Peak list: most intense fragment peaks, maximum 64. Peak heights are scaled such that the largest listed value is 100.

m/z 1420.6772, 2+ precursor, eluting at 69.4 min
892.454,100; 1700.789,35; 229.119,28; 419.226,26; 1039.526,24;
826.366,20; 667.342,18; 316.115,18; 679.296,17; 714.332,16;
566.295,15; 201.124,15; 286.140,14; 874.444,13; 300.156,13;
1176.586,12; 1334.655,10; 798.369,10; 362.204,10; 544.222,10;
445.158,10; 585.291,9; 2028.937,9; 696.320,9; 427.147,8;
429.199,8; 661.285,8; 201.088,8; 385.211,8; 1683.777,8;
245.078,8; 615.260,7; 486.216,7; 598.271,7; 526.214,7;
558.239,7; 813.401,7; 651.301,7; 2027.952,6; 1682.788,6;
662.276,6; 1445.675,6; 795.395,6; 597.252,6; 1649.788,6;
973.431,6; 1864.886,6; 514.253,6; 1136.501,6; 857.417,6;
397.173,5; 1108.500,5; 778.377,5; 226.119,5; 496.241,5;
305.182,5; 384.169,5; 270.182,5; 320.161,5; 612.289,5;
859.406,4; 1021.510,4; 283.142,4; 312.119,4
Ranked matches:
1) VEAEDLGVYFC[Carbamidomethyl]SQSTH[Carbamidomethyl]VPPTFGGGTK (0.35)
2) anything else (0.65)
Precursor neutral mass: 2839.340 Da
Peaks accounted for: y3 = 305.182; y4 = 362.204; y5 = 419.226; y6 = 566.295; y7 = 667.342; y16^2 = 859.406; b2 = 229.119; b3 = 300.156; b4 = 429.199; b5 = 544.222; b7 = 714.332; b8 = 813.401; b5-H2O = 526.214; b7-H2O = 696.320; b8-H2O = 795.395; a2 = 201.124; int(LGV) = 270.182; int(DLG) = 286.140; int(AED) = 316.115; int(GVY) = 320.161; int(DLGV) = 385.211; int(EAED) = 445.158

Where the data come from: Cleavage enzyme: trypsin. The measurements used Q Exactive as the mass spectrometer and HCD for fragmentation.